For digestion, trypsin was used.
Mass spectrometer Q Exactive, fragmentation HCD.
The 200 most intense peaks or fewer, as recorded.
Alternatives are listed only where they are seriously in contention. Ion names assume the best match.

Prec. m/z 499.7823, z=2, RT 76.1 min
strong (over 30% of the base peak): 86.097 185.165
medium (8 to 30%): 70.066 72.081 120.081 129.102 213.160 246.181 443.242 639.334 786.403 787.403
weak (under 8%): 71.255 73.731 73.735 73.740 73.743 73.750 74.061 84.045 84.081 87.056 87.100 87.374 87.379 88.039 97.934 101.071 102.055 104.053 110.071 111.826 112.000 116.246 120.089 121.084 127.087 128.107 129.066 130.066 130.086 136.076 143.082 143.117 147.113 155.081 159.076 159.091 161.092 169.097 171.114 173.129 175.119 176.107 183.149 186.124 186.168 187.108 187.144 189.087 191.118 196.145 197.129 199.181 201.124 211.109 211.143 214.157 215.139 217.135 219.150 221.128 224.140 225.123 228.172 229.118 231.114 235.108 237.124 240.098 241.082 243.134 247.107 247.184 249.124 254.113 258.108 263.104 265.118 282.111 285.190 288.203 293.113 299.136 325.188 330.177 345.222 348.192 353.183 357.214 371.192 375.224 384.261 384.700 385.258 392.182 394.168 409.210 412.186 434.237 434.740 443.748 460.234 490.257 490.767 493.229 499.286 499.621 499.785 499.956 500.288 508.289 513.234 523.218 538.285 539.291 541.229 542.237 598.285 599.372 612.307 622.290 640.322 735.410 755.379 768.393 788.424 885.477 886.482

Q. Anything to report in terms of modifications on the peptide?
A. None.

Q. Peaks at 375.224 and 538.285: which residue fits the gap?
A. The two peaks differ by 163.061; this matches tyrosine (Y), residue mass 163.063.

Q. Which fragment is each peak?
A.
mz,ion
147.11,y(1) +K
246.18,y(2) +V
375.22,y(3) +E
538.29,y(4) +Y
639.33,y(5) +T
786.40,y(6) +F
885.48,y(7) +V
443.24,y(7)++
213.16,b(2) +IV
129.10,y(1)-H2O
130.09,y(1)-NH3
228.17,y(2)-H2O
357.21,y(3)-H2O
768.39,y(6)-H2O
384.70,y(6)-H2O++
434.24,y(7)-H2O++
185.17,a(2)
201.12,int(EV-CO)
211.11,int(EV-H2O)
221.13,int(FT-CO)
229.12,int(EV)
231.11,int(FT-H2O)
237.12,int(TY-CO)
247.11,int(TY-H2O)
249.12,int(FT)
265.12,int(TY)
293.11,int(YE)
348.19,int(VFT)
392.18,int(YEV)
412.19,int(FTY)
493.23,int(TYEV)
541.23,int(FTYE)
72.08,immonium V
74.06,immonium T
84.05,immonium E-H2O
84.08,immonium K-NH3
86.10,immonium L/I
102.06,immonium E
120.08,immonium F
136.08,immonium Y
87.10,immonium L/I isotope
121.08,immonium F isotope
186.17,a(2) isotope
247.18,y(2) isotope
434.74,y(7)-H2O++ isotope
443.75,y(7)++ isotope
539.29,y(4) isotope
542.24,int(FTYE) isotope
787.40,y(6) isotope
886.48,y(7) isotope

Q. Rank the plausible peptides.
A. IVFTYEVK
Match confidence: 99%